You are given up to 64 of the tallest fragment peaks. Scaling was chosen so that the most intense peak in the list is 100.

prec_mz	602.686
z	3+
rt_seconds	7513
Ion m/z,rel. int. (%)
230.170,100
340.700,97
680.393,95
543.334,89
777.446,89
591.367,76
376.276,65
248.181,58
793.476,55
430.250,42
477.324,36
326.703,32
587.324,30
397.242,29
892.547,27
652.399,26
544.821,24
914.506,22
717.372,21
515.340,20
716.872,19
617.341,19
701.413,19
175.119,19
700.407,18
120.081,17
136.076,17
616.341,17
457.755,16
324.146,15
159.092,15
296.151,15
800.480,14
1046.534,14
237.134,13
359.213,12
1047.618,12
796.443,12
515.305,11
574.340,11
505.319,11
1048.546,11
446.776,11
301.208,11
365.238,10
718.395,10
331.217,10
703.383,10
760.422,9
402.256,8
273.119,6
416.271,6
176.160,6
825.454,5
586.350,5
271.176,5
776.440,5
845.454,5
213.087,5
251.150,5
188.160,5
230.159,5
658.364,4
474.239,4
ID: [TMT6plex]-AELHLVHWNTK[TMT6plex] (confidence 0.99)
Modifications: a TMT 6/10/11-plex tag on the N-terminus and a TMT 6/10/11-plex tag on K11 | Molecular formula: C78[13C]8H134N20[15N]2O20 | Calculated mass: 1805.0354 Da | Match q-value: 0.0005 | Specificity: one end was not made by the enzyme | Stretches of unproven order: none
Interpreted peaks:
376.276,y1
477.324,y2
591.367,y3
777.446,y4
914.506,y5
457.755,y5²⁺
301.208,b1
430.250,b2
543.334,b3
680.393,b4
340.700,b4²⁺
793.476,b5
397.242,b5²⁺
892.547,b6
446.776,b6²⁺
515.305,b7²⁺
230.159,y2-H2O²⁺
574.340,y3-NH3
760.422,y4-NH3
402.256,a2
515.340,a3
652.399,a4
237.134,internal-VH
251.150,internal-LH
296.151,internal-HW-CO
324.146,internal-HW
159.092,imm. W
230.170,whole tag

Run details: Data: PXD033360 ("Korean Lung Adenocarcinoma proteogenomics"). The specimen is from Homo sapiens. Proteins were subjected to digestion with trypsin. Fragmentation by HCD; spectra measured on Q Exactive.